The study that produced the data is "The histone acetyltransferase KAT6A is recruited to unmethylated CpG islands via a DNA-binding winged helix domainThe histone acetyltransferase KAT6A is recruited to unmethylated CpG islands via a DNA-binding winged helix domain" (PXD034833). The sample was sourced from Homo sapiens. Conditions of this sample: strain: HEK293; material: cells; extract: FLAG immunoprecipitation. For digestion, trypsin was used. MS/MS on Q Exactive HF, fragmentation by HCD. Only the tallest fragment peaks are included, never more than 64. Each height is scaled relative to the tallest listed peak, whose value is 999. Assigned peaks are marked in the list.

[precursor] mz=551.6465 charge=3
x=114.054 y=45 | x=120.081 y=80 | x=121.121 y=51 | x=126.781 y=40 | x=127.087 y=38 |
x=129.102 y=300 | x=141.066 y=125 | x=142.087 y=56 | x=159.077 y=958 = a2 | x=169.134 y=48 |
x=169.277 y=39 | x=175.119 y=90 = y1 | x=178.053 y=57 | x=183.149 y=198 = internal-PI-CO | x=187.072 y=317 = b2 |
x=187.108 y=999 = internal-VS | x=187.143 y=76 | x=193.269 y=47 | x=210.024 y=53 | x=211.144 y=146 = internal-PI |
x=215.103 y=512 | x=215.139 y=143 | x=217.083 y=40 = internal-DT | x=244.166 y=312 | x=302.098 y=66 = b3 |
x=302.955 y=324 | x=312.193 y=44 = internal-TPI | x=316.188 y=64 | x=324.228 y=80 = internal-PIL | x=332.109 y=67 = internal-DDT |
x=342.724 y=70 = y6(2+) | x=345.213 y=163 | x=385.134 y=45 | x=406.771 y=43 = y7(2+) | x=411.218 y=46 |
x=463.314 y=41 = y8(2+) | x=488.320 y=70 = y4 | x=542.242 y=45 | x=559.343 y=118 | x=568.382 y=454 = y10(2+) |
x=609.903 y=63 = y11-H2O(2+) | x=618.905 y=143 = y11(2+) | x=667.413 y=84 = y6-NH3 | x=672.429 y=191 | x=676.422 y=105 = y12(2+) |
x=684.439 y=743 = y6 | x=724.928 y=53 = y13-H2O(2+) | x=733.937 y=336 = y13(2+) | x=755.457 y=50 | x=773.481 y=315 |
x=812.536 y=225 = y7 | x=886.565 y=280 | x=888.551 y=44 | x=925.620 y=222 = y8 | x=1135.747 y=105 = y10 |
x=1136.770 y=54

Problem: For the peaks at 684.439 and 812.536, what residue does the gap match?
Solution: Measured gap 128.097 versus residue mass 128.095: a match to lysine (K).

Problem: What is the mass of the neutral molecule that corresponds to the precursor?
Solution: Neutral mass: 1651.918 Da; formula: (m/z − 1.00728) × 3.

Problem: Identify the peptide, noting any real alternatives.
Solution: DADDTPILKPVSLLR
Posterior probability: 99%
Alternative assignments: none found